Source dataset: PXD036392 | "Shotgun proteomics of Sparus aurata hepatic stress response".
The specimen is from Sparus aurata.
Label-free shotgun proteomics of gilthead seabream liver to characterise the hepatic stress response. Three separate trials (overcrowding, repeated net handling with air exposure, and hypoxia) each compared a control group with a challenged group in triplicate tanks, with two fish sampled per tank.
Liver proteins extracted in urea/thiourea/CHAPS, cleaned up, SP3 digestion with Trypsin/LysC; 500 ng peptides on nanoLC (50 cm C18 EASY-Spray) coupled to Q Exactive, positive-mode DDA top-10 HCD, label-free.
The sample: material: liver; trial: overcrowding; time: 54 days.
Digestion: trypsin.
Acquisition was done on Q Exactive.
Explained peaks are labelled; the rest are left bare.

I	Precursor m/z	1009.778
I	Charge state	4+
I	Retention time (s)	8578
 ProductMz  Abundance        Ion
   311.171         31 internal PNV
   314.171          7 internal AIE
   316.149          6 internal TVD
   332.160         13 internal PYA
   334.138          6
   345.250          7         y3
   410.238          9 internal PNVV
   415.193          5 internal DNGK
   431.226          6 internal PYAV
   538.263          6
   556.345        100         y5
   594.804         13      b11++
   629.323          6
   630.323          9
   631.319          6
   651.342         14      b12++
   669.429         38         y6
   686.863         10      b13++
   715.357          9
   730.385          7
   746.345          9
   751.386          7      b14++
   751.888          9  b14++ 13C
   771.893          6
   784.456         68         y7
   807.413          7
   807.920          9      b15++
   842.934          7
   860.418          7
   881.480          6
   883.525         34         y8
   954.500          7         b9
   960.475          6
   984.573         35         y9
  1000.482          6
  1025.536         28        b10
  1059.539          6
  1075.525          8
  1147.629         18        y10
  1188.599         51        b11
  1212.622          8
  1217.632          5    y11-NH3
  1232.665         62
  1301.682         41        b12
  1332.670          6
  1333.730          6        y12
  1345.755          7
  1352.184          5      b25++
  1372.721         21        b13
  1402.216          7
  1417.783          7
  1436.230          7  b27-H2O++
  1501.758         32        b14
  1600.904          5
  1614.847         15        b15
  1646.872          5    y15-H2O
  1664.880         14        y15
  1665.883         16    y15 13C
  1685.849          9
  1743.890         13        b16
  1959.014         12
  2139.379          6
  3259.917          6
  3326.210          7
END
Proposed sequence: LANAIERDAAYLAELETLDNGKPYAVSYTVDIPNVVK
Confidence in the match: fairly high, 90%
Modified residues: none
Chemical formula: C181H287N45O59
Theoretical neutral mass: 4035.0841 Da
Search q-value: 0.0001
Precursor neutral mass: 4035.083 Da
Another precursor seems to contribute: LAPSRQDIYQEQLAAIPEFQGLGPLFK (3+, m/z 1010.54): 881.480 = b8, 1232.665 = y11, 1345.755 = y12, 1600.904 = y15